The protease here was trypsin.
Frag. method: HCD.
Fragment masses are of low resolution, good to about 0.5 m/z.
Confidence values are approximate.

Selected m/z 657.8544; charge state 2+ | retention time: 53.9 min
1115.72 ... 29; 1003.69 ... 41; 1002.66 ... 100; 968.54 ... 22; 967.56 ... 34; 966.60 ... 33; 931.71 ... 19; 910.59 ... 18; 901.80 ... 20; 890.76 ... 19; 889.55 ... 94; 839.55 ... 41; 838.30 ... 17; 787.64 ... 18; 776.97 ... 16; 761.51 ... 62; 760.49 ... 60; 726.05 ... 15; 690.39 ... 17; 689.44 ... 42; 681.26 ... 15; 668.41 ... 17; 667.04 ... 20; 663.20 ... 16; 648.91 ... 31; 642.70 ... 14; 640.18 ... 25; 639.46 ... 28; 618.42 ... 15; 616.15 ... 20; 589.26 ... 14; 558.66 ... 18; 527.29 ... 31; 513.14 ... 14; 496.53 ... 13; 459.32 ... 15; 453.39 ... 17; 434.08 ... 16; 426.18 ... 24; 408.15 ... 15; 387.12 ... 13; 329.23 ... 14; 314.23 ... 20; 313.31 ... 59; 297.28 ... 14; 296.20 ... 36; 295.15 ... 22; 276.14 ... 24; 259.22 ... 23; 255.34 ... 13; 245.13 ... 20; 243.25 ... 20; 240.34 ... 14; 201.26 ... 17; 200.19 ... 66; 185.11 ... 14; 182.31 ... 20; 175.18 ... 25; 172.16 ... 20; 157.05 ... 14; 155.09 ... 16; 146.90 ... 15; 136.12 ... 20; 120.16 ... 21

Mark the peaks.
1002.66 is y9+, 889.55 is y8+, 200.19 is b2+, 760.49 is y7+, 313.31 is b3+, 689.44 is y6+, 1003.69 is y9+ isotope, 296.20 is b3-NH3+, 648.91 is precursor-H2O++, 1115.72 is y10+, 175.18 is y1+, 172.16 is a2+, 910.59 is b9+, 558.66 is y10++, 690.39 is y6+ isotope, 618.42 is y5+

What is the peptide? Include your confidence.
QAILEAANVTER (0.98)

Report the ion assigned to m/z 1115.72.
m/z 1115.72 is y10+: the last 10 residues (ILEAANVTER), charge 1+.